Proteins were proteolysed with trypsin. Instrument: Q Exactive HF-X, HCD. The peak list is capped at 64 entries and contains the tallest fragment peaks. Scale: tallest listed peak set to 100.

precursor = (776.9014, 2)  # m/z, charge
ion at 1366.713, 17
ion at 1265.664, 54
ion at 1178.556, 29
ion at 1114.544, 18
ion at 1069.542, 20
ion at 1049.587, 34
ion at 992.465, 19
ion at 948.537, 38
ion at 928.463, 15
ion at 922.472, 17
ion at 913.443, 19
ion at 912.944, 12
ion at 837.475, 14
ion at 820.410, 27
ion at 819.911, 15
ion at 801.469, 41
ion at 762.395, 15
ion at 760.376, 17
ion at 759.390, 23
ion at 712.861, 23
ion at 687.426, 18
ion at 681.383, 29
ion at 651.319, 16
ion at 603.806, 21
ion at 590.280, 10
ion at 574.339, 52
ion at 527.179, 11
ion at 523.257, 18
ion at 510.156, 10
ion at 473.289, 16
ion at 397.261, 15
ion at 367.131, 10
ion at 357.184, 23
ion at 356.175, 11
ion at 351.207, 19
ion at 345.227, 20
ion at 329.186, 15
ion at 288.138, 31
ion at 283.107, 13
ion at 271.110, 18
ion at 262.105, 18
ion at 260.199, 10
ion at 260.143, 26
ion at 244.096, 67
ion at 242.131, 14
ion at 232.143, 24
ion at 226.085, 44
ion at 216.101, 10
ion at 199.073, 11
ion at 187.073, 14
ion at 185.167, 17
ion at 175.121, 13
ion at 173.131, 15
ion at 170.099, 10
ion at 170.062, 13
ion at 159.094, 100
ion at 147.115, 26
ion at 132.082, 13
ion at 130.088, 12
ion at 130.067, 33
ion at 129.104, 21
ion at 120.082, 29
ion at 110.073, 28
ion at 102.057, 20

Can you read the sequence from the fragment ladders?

Since the precursor at m/z 776.9014 has charge 2+, its neutral mass is 1551.788 Da.

y ions read from the C-terminal end; the starting point is water plus a proton (19.018):
y1 175.121: +156.103 = R
y2 232.143: +57.022 = G
y3 345.227: +113.084 = L/I
y4 473.289: +128.062 = Q
y5 574.339: +101.050 = T
y6 687.426: +113.087 = L/I
y7 801.469: +114.043 = N
y8 948.537: +147.068 = F
y9 1049.587: +101.050 = T
y11 1265.664: +216.077 = maybe C + L/I, or D + T, or E + S; order not shown
y12 1366.713: +101.049 = T
Between the last y ion and the whole peptide (MH+): 186.08 = W

These steps get as far as WT<gap 216.077>TFNLTQLGR, leaving the gaps open. L is written for L/I.

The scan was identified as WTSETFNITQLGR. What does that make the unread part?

- SE: calculated 216.075, observed 216.077
Calculated mass 1551.768 Da; observed 1551.788 Da.

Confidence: 99%
Fragment matches:
175.12: y1
232.14: y2
345.23: y3
473.29: y4
574.34: y5
687.43: y6
801.47: y7
948.54: y8
1049.59: y9
1265.66: y11
1366.71: y12
288.14: b2
260.14: a2
329.19: internal-NIT
102.06: imm E
120.08: imm F
159.09: imm W